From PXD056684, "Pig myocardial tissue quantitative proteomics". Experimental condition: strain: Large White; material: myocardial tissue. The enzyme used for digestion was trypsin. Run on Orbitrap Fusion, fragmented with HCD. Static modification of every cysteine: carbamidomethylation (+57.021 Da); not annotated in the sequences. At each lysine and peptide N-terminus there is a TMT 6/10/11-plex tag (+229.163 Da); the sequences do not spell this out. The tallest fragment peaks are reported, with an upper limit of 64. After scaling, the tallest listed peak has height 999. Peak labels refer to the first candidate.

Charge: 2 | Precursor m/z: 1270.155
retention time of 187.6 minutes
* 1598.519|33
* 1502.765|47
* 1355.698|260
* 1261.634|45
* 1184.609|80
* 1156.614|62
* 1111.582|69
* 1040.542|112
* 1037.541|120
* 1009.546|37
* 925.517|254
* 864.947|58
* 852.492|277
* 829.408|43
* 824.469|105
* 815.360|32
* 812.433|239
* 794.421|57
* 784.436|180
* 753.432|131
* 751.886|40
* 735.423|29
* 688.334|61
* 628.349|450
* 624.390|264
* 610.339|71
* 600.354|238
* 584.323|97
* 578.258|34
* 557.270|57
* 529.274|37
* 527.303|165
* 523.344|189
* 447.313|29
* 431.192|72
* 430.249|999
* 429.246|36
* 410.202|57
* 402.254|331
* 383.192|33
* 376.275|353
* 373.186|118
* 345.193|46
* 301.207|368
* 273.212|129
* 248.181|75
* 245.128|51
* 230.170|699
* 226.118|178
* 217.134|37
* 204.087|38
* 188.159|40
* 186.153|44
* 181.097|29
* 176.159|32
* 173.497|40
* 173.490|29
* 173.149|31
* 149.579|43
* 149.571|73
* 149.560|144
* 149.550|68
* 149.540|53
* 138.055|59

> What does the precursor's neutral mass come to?
2538.295 Da, the result of (m/z minus 1.00728) times 2.

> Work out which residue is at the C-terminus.
K, that is, lysine.

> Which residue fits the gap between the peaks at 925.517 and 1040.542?
The step is 115.025; aspartate (D) has residue mass 115.027 and matches it.

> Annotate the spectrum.
y1 (376.275); y2 (523.344); y3 (624.390); y4 (753.432); y5 (824.469); y6 (925.517); y7 (1040.542); y8 (1111.582); y10 (1355.698); y11 (1502.765); y11^2 (751.886); b1 (301.207); b2 (430.249); b3 (527.303); b4 (628.349); b6 (812.433); b8 (1037.541); b9 (1184.609); y4-18 (735.423); b4-18 (610.339); b6-18 (794.421); a1 (273.212); a2 (402.254); a4 (600.354); a6 (784.436); a8 (1009.546); a9 (1156.614); p-17^2 (1261.634); FP-28 internal (217.134); PQ internal (226.118); FP internal (245.128); PQF internal (373.186); PTPS internal (383.192); PSPQ internal (410.202); PFAD internal (431.192); PSPQF internal (557.270); cleaved tag (230.170)

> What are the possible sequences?
AEPTPSPQFPFADTAETFK - 0.99

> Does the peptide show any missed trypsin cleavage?
No, none.

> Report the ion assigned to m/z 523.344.
That peak, m/z 523.344, is y2: the last 2 residues (FK), charge 1+.

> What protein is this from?
Titin (A0A8D0P1X1), residues 828 to 846; it is shared, with other genes numbering 31.

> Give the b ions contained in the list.
b1, b2, b3, b4, b6, b8 and b9.